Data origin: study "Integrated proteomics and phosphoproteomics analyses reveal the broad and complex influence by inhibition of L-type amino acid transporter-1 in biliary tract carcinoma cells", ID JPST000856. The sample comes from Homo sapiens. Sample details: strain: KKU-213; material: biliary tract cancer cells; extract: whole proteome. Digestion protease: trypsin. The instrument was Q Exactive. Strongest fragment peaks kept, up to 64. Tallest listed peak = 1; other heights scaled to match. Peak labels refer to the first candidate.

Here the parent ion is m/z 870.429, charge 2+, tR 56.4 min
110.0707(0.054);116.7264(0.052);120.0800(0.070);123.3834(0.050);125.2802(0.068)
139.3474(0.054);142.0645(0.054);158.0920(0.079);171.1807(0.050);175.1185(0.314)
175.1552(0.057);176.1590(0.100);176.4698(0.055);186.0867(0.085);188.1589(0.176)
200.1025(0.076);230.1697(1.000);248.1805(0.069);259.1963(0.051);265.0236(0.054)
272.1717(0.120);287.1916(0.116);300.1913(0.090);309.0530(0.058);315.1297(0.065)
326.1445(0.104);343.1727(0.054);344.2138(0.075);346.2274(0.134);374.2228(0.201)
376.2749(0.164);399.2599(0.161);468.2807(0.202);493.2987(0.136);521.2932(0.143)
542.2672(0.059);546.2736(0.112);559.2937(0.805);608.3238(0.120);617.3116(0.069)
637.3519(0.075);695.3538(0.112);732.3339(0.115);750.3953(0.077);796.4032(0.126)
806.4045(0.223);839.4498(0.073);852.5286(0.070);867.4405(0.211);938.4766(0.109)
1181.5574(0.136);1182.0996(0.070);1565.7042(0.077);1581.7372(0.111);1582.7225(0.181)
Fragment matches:
mz,ion
120.0800,F immonium
158.0920,y(1)-NH3
175.1185,y(1)
186.0867,internal QG
200.1025,internal AQ
230.1697,whole tag
259.1963,a(1)
287.1916,b(1)
315.1297,internal AQD
343.1727,y(3)-NH3
346.2274,a(2)
374.2228,b(2)
493.2987,a(3)
521.2932,b(3)
542.2672,y(5)-NH3
559.2937,y(5)
608.3238,b(4)
695.3538,b(5)
796.4032,b(6)
839.4498,a(7)
867.4405,b(7)
938.4766,b(8)
1181.5574,b(10)
Rank 1: (tmt)-GSFSSTAAQDAQGQR
Assignment confidence: very high
Modifications: a TMT 6/10/11-plex tag on the N-terminus | Formula: C68[13C]4H115N22[15N]O27 | Calculated monoisotopic mass: 1738.8437 Da | Bond coverage: 10 of 14 | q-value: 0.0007 | From protein: Integral membrane protein GPR180 (GPR180, Q86V85) | Species: Homo sapiens | Precursor neutral mass: 1738.843 Da | Order taken from the database: Q9-D10, A11-Q14